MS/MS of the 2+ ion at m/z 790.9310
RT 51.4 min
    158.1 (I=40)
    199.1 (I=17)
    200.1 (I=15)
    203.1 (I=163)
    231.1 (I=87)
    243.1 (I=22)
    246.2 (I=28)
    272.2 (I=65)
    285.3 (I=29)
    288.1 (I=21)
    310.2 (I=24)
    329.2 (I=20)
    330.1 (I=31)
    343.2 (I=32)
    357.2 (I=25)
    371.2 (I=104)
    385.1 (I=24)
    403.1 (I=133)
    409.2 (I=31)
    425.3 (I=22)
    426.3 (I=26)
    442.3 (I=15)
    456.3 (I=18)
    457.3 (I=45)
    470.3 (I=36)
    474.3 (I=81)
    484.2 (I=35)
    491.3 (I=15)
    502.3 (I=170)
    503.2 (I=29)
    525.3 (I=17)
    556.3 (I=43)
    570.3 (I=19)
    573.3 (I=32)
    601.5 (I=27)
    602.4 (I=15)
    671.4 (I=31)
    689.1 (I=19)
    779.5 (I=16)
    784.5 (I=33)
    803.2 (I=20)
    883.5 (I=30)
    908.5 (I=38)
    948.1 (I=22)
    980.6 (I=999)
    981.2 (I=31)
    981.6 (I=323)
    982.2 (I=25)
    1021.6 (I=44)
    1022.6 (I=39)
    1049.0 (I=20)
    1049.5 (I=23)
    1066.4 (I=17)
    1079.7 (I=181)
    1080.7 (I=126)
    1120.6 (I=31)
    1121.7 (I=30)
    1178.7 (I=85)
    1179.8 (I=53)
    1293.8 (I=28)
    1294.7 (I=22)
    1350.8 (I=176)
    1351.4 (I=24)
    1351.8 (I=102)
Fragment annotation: 158.1 (y1-NH3); 203.1 (a2); 231.1 (b2); 288.1 (b3); 385.1 (b4-H2O); 403.1 (b4); 474.3 (a5); 484.2 (b5-H2O); 502.3 (b5); 503.2 (b5 isotope); 570.3 (y4); 573.3 (a6); 601.5 (b6); 671.4 (y5); 779.5 (b8-H2O); 784.5 (y6); 883.5 (y7); 980.6 (y8); 1079.7 (y9); 1080.7 (y9 isotope); 1178.7 (y10); 1179.8 (y10 isotope); 1293.8 (y11); 1294.7 (y11 isotope); 1350.8 (y12)
Peptide: MVGDVVPVLTFTFR
Match probability: 0.99
Competing matches: n/a
Modified residues: none | Calculated monoisotopic mass: 1579.8432 Da | Error: +2.7 ppm | Share of listed intensity explained: 64% | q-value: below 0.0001 | Protein: Uncharacterized protein (Nmar_0478, A9A188) | Order not fixed by the main ion series: M1-V2, F11-R14

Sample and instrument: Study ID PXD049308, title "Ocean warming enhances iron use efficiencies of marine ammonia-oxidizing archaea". The analysed material came from Nitrosopumilus maritimus SCM1. Recorded for this sample: strain: SCM1; material: whole cells; medium: trace metal clean medium with 1 mM ammonia. Digestion enzyme: trypsin. Which instrument? Orbitrap Fusion. Fragment tolerance: 0.5 m/z.